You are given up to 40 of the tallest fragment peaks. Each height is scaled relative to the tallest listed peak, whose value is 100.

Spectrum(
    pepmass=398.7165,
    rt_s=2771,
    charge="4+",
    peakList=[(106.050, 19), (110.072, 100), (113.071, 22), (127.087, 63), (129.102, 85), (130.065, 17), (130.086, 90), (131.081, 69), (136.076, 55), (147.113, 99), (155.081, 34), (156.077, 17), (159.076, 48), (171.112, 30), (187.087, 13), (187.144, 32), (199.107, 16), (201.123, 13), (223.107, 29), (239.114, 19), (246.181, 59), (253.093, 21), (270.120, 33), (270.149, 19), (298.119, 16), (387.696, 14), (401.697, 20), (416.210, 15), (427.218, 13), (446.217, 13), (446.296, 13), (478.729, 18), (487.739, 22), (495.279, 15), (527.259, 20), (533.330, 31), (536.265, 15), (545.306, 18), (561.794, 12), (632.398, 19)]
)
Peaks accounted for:
147.113  y1 +K
246.181  y2 +V
446.296  y4 +TV
533.330  y5 +S
632.398  y6 +V
561.794  y10^2
159.076  b2 +TG
129.102  y1-H2O
130.086  y1-NH3
495.279  y9-H2O^2
131.081  a2
127.087  internal-GP-CO
155.081  internal-GP
171.112  internal-PT-CO
199.107  internal-PT
201.123  internal-TV
239.114  internal-HT
253.093  internal-DH
427.218  internal-PTLD
110.072  immonium H
Possible peptides:
1) TGPTLDHTHVSTVVK, very strong, 99%
Modified residues: none
Molecular formula: C69H114N20O23
Calculated monoisotopic mass: 1590.8366 Da
Explained intensity: 67%
Neutral mass: 1590.837 Da
Residues the ladder does not order: T1-G2, P3-L5, D6-H9, T12-V13

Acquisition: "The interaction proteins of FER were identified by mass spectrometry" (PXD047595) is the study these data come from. Origin (species): Arabidopsis thaliana. Immunoprecipitation-mass spectrometry was used to identify proteins interacting with the receptor-like kinase FERONIA in Arabidopsis, using FER-GFP transgenic plants. A control pull-down was compared with FER-GFP pull-downs at 0 h and 6 h. Conditions of this sample: genotype: FER-GFP transgenic; treatment: FER-GFP pull-down. The peptides come from proteins digested with trypsin. Tandem mass spectra were obtained on Q Exactive Plus by means of HCD fragmentation.